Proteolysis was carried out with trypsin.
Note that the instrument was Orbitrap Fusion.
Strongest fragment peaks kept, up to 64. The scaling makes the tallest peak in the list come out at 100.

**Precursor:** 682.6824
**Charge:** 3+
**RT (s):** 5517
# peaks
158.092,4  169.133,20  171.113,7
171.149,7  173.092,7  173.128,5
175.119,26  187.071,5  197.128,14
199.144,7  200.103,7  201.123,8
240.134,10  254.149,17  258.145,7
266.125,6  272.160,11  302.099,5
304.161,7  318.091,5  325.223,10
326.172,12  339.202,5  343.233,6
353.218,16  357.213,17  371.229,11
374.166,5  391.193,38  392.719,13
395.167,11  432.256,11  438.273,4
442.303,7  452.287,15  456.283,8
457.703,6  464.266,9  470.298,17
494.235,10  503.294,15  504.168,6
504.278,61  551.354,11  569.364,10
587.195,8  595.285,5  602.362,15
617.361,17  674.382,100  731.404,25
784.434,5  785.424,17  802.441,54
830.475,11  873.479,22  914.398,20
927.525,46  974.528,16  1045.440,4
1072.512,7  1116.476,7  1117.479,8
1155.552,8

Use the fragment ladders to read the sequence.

Precursor record: m/z 682.6824 | charge 3+ | neutral mass 2045.025 Da.

y series from the C-terminal end, starting value H2O + H+ (19.018):
y1 175.119: +156.101 = R
y2 304.161: +129.042 = E
y3 391.193: +87.032 = S
y4 504.278: +113.085 = L/I
y5 617.361: +113.083 = L/I
y6 674.382: +57.021 = G
y7 802.441: +128.059 = Q
y8 873.479: +71.038 = A
y9 974.528: +101.049 = T
MH+ - last y ion: 1071.50 = a gap, not read here

b series read N-terminus first; origin at a proton (1.007):
b2 171.113: +170.106 = perhaps A + V, or G + L/I (order unknown)
b3 272.160: +101.047 = T
b4 371.229: +99.069 = V
b5 470.298: +99.069 = V
b6 569.364: +99.066 = V
b(n) 1072.512: +503.148 = a gap, not read here

These singly charged ions give only part of the sequence: (170.106 Da)TVVV(503.148 Da)TAQGLLSER. Leu and Ile weigh the same, so both are written L.

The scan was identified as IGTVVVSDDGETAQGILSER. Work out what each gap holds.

170.106 Da is IG, whose residues add up to 170.106.
503.148 Da is SDDGE, whose residues add up to 503.150.
Whole peptide: calculated 2045.028 Da, measured 2045.025.

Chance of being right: 99%
Explained peaks:
158.092,y1-NH3
171.113,b2
171.149,int. VV-CO
173.092,int. TA
173.128,int. TV-CO
175.119,y1
187.071,int. GE
199.144,int. VV
200.103,int. AQ
201.123,int. TV
240.134,int. GTV-H2O
254.149,b3-H2O
258.145,int. GTV
272.160,b3
302.099,int. DGE
304.161,y2
318.091,int. SDD
343.233,a4
353.218,b4-H2O
357.213,int. GTVV
371.229,b4
374.166,y3-NH3
391.193,y3
392.719,y7-H2O(2+)
442.303,a5
452.287,b5-H2O
470.298,b5
504.278,y4
551.354,b6-H2O
569.364,b6
617.361,y5
674.382,y6
784.434,y7-H2O
802.441,y7
873.479,y8
974.528,y9
1072.512,b11
1155.552,b12-H2O
Further peaks fit a co-eluting peptide: AGHEVTGFDMAPVEVAGVTR (3+), giving b3 266.125, b4 395.167, y4 432.256, b5 494.235, y5 503.294, b6 595.285, y6 602.362, y7 731.404, y8 830.475, b9 914.398, y9 927.525, b10 1045.440, b11 1116.476